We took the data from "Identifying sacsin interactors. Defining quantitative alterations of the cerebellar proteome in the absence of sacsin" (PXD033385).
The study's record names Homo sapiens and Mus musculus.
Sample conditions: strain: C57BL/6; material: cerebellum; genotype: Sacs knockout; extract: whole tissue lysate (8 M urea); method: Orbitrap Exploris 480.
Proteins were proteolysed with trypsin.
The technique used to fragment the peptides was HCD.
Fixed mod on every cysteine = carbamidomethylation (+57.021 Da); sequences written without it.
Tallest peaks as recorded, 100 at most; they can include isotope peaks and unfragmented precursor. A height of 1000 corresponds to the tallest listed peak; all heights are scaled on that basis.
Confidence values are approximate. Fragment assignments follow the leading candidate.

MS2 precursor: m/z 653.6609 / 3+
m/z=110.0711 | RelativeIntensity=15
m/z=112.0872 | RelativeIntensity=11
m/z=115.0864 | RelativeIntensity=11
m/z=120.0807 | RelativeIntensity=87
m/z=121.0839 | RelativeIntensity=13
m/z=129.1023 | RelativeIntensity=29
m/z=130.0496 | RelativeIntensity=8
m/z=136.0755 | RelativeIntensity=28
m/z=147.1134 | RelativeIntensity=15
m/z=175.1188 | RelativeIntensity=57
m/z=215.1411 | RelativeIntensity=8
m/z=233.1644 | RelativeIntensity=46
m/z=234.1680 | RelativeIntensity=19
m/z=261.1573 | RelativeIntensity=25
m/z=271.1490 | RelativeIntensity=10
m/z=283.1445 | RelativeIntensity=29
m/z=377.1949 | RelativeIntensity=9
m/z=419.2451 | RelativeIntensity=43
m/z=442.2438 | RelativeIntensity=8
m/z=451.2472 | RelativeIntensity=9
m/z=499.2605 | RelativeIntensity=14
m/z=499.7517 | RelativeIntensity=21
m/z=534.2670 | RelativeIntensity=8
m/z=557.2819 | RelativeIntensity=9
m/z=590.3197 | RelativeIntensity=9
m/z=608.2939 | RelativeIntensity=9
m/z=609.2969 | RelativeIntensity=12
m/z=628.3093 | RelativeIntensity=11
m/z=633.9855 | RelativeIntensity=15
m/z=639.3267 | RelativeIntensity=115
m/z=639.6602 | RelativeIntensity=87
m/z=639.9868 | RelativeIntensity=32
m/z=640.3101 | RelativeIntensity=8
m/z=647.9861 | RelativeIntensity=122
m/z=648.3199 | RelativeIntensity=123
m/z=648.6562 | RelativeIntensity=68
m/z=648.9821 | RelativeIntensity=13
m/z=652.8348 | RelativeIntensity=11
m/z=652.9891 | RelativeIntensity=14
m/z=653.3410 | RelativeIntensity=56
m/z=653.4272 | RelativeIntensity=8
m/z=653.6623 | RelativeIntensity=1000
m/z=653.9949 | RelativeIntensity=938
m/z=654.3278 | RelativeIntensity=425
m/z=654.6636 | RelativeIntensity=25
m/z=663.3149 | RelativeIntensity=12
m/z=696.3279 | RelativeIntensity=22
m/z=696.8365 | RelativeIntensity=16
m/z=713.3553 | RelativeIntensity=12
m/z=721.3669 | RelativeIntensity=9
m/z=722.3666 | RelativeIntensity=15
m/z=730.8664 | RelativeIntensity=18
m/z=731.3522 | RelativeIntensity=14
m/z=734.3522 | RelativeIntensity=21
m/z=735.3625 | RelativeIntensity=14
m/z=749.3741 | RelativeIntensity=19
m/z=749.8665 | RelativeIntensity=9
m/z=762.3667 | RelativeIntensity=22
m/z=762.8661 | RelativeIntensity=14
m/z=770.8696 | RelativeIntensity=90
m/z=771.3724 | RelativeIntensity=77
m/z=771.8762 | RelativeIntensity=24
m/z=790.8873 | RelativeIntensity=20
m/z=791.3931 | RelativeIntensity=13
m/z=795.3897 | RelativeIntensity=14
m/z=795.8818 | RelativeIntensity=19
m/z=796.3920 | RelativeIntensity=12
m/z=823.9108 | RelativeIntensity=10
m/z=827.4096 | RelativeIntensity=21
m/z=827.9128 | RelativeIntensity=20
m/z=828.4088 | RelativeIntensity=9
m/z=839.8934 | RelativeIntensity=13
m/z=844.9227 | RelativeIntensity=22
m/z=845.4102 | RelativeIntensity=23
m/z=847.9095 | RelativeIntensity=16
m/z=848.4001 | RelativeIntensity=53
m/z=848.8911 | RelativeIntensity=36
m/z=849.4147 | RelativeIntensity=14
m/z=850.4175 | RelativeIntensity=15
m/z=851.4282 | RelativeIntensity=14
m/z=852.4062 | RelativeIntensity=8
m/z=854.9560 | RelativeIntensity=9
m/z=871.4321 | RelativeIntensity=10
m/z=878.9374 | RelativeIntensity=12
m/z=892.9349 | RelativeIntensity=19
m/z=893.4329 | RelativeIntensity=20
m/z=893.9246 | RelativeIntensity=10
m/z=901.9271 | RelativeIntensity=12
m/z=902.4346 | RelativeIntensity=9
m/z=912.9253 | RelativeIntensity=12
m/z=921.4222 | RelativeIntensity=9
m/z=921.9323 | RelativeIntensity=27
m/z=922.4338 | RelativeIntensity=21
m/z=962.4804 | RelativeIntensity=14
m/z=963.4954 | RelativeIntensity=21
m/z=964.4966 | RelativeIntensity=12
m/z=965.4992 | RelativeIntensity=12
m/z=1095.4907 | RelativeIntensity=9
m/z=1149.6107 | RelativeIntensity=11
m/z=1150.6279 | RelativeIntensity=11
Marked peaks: 112.0872 immonium R-17, 175.1188 y1, 271.1490 b2, 419.2451 y3, 442.2438 b7^2, 499.2605 b4, 499.7517 b8^2, 534.2670 y4, 608.2939 y10-17^2, 647.9861 precursor-17^3, 648.3199 precursor-17^3 isotope, 648.6562 precursor-17^3 2nd isotope, 653.6623 precursor^3, 653.9949 precursor^3 isotope, 654.3278 precursor^3 2nd isotope, 654.6636 precursor^3 3rd isotope, 663.3149 y5, 713.3553 b12^2, 730.8664 y12^2, 734.3522 y6, 762.3667 b13-17^2, 762.8661 b13-17^2 isotope, 770.8696 b13^2, 771.3724 b13^2 isotope, 771.8762 b13^2 2nd isotope, 795.3897 y13^2, 827.4096 b14^2, 827.9128 b14^2 isotope, 828.4088 b14^2 2nd isotope, 844.9227 y14^2, 892.9349 b15^2, 893.4329 b15^2 isotope
Peptide: [+43.0058]-ARVEVERDNLAEDIMR (55%); else something else (45%)